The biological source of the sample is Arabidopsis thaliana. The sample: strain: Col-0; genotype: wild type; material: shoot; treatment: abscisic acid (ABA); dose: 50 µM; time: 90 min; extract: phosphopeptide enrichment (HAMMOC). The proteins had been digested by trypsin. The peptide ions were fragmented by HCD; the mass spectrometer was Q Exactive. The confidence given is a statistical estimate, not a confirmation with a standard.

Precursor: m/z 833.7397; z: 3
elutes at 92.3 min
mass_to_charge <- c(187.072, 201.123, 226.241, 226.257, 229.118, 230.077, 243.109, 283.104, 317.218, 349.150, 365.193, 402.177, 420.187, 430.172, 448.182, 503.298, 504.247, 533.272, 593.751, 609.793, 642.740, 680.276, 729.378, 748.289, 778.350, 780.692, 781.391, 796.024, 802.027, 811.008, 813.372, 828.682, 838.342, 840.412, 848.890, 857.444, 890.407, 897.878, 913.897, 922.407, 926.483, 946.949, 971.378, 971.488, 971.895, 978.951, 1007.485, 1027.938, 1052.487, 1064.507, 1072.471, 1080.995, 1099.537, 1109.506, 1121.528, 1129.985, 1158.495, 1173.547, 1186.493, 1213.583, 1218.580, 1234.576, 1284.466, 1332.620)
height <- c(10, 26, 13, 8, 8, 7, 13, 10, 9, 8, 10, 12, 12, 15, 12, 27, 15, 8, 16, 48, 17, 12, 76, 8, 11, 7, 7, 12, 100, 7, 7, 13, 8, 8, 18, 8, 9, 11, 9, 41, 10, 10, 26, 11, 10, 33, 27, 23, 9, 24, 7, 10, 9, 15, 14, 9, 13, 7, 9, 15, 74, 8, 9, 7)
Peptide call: DIGPSLTEIC[+57.0215]SINQNQPEEQVK (strong)
Precursor error: +0.6 ppm | Neutral mass: 2498.197 Da | Order taken from the database: D1-I2, G3-I9, C10-S11, P17-K22
Marked peaks:
- y6, 729.38
- a2, 201.12
- y10, 1213.58
- y8, 971.49
- b9, 926.48
- y6 2+, 365.19
- y9, 1099.54
- y7-NH3, 840.41
- y7, 857.44
- b2, 229.12
- b11, 1173.55